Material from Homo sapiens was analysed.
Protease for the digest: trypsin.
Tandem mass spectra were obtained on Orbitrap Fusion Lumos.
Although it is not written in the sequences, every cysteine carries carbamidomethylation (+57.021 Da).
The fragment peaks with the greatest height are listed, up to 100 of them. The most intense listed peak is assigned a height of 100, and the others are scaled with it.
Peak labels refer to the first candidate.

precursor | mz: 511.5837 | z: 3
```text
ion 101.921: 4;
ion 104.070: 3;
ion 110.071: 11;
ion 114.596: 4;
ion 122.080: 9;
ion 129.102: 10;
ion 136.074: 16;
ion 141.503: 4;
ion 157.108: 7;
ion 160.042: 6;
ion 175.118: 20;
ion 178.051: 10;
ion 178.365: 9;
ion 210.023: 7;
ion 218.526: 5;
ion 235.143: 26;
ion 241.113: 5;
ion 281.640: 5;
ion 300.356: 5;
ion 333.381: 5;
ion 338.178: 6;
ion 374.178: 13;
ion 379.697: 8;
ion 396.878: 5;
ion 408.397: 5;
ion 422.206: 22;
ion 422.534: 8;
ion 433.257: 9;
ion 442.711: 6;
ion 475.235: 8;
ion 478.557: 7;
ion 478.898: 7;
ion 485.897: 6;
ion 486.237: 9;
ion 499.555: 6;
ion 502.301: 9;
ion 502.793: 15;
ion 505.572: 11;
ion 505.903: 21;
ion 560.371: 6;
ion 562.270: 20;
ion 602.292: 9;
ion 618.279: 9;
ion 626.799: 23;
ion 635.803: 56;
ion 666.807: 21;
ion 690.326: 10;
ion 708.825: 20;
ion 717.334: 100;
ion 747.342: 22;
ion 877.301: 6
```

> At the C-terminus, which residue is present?
R, that is, arginine.

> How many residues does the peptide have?
Peptide length = 12 residues.

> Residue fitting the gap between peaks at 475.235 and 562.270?
The gap comes to 87.035. The residue that fits is serine (S), residue mass 87.032.

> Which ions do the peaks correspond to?
175.12 -> y1; 338.18 -> y2; 475.24 -> y3; 562.27 -> y4; 281.64 -> y4++; 690.33 -> y5; 747.34 -> y6; 374.18 -> y6++; 442.71 -> y7++; 635.80 -> y10++; 717.33 -> y11++; 478.56 -> y11+++; 422.21 -> b7++; 486.24 -> b8++; 157.11 -> y1-H2O; 626.80 -> y10-H2O++; 708.83 -> y11-NH3++; 235.14 -> a2; 505.57 -> precursor-H2O+++; 505.90 -> precursor-NH3+++; 110.07 -> immonium H; 136.07 -> immonium Y

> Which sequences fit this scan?
#1 VYERTHGQSHYR (very high)